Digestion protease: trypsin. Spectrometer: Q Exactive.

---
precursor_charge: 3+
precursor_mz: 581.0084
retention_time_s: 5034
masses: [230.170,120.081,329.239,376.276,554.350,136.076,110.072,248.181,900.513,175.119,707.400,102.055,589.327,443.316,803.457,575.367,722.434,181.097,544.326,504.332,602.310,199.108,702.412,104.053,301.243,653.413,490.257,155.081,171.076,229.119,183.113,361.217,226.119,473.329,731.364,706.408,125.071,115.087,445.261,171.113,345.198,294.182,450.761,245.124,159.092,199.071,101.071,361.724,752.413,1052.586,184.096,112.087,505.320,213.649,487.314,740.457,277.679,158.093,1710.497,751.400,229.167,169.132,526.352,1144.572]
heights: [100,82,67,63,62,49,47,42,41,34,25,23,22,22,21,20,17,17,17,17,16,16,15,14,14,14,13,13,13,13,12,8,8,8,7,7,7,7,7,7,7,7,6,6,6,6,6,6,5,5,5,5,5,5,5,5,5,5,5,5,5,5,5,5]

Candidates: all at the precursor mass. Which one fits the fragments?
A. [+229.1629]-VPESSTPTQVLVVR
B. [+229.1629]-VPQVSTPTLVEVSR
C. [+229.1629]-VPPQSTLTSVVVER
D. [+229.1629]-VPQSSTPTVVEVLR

Choice B, [+229.1629]-VPQVSTPTLVEVSR. How many b and y ions does each candidate match? 2 for A, 12 for B, 2 for C and 3 for D.

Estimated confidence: 0.99
Fragment annotation: tag ion at 230.17, b1 at 329.24, b3 at 554.35, y8 at 900.51, y1 at 175.12, imm. E at 102.06, y5 at 589.33, y7 at 803.46, b5-H2O at 722.43, y6 at 702.41, a1 at 301.24, b4 at 653.41, y4 at 490.26, y3 at 361.22, y8^2 at 450.76, y2-NH3 at 245.12, imm. Q at 101.07, imm. R-NH3 at 112.09, b5 at 740.46, y1-NH3 at 158.09, a3 at 526.35